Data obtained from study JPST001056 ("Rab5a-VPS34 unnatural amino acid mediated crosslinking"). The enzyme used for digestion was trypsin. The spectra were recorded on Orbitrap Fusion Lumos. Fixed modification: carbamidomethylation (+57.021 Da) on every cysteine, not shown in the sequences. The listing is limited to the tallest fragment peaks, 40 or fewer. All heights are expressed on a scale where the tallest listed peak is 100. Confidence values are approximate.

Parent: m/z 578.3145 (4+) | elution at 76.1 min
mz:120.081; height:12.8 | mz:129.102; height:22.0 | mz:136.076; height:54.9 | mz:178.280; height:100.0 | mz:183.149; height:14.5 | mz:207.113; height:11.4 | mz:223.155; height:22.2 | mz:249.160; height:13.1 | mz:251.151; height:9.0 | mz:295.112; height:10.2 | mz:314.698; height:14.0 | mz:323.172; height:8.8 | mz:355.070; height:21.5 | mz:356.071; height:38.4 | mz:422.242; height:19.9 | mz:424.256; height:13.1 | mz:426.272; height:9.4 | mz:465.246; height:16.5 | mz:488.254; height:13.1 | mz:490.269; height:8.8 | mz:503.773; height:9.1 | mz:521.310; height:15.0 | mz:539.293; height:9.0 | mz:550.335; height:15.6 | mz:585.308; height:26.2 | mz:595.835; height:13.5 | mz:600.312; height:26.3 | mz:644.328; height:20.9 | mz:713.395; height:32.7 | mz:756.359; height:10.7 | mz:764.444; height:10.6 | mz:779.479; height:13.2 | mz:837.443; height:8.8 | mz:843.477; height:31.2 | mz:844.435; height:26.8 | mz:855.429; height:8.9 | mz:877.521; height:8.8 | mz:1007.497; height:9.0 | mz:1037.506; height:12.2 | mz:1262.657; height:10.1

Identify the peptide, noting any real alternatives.
NRIDTLMYLLAYPQKPM(ox)VK (99%)

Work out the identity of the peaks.
129.102 is y1-H2O; 136.076 is imm(Y); 422.242 is y7++; 426.272 is y4-CH4SO; 490.269 is y4; 503.773 is y8++; 539.293 is y9++; 595.835 is y10++; 600.312 is b5; 713.395 is b6; 779.479 is y7-CH4SO; 843.477 is y7; 844.435 is b7; 1007.497 is b8